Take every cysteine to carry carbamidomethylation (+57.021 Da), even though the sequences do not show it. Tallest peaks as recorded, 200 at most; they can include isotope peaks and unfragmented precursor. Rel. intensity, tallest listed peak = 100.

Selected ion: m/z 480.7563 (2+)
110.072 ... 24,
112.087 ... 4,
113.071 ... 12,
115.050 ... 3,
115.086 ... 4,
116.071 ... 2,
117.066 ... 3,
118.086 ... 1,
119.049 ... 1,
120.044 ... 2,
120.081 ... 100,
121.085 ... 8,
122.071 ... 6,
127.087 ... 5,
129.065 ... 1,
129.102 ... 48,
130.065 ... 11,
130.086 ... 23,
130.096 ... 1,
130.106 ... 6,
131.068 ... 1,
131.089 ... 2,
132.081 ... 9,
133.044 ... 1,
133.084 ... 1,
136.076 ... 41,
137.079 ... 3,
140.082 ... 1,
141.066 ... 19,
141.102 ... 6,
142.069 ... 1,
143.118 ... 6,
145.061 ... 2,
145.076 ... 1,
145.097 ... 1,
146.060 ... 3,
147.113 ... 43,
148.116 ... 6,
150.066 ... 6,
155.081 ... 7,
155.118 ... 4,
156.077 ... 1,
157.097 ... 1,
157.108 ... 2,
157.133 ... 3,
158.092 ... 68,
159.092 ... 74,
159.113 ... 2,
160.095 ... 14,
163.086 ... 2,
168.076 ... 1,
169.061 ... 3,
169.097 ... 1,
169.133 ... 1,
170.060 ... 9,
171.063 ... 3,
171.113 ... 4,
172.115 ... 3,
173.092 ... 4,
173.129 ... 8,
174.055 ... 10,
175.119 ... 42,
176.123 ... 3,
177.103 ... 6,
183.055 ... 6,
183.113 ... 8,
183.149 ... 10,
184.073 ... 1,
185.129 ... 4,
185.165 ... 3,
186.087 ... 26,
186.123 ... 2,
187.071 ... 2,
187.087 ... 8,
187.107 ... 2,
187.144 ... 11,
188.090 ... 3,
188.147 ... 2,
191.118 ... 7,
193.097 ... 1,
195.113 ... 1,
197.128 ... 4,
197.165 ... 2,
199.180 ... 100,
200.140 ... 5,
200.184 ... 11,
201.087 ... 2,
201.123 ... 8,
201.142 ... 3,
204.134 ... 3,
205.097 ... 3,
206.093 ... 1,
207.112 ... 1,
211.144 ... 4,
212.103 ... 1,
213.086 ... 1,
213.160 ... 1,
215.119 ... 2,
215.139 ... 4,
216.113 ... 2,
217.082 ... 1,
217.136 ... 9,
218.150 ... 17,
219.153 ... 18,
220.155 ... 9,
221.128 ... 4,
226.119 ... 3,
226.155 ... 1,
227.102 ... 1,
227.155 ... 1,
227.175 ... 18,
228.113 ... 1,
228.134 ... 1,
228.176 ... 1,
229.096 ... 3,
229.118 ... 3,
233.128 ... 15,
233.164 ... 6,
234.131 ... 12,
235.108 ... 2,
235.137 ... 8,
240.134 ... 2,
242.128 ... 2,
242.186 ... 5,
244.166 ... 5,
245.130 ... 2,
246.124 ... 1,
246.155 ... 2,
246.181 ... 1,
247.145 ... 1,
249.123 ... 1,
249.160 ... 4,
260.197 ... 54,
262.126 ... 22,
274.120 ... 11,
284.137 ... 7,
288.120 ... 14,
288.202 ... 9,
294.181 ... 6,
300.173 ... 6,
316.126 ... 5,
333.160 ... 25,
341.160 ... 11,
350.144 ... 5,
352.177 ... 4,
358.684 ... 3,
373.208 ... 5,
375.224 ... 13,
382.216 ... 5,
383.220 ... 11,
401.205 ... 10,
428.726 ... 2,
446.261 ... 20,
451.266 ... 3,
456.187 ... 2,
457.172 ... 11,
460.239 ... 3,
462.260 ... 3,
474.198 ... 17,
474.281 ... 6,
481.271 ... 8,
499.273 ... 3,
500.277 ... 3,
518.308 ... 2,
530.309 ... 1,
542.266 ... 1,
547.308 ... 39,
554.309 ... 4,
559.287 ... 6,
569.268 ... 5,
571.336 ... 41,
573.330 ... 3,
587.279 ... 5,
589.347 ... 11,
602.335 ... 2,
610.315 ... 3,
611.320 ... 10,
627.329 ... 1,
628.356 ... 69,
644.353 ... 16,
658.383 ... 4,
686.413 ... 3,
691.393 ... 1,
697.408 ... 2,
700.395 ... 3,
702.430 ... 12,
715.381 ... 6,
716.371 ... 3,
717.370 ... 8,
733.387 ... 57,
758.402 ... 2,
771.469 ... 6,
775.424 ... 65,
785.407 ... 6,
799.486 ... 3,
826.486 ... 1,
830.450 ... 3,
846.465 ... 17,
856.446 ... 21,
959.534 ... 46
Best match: NAFGPWLR (confidence 99%)
Modified residues: none
Molecular formula: C46H65N13O10
Monoisotopic mass: 959.4977 Da
Matched intensity: 30%
Backbone bonds with an ion: 7 of 7
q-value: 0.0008
Neutral mass: 959.498 Da
Peaks accounted for: 112.087 = imm R-NH3, 120.081 = imm F, 121.085 = imm F isotope, 157.108 = y1-H2O, 158.092 = a2, 159.092 = imm W, 160.095 = imm W isotope, 168.076 = b2-H2O, 169.061 = b2-NH3, 175.119 = y1, 176.123 = y1 isotope, 186.087 = b2, 288.202 = y2, 316.126 = b3-NH3, 341.160 = int GPW, 474.281 = y3, 554.309 = y4-NH3, 571.336 = y4, 628.356 = y5, 758.402 = y6-NH3, 775.424 = y6, 846.465 = y7

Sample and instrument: The study covers Spodoptera frugiperda and Trichoplusia ni. Recorded for this sample: strain: Sf21; material: cells; extract: tryptic peptides, high pH reversed-phase prefractionated; method: MaxQuant Andromeda peak list, HCD FTMS. Peptides were produced with trypsin as the protease. Charge deconvolution was applied to those fragments whose charge was readable.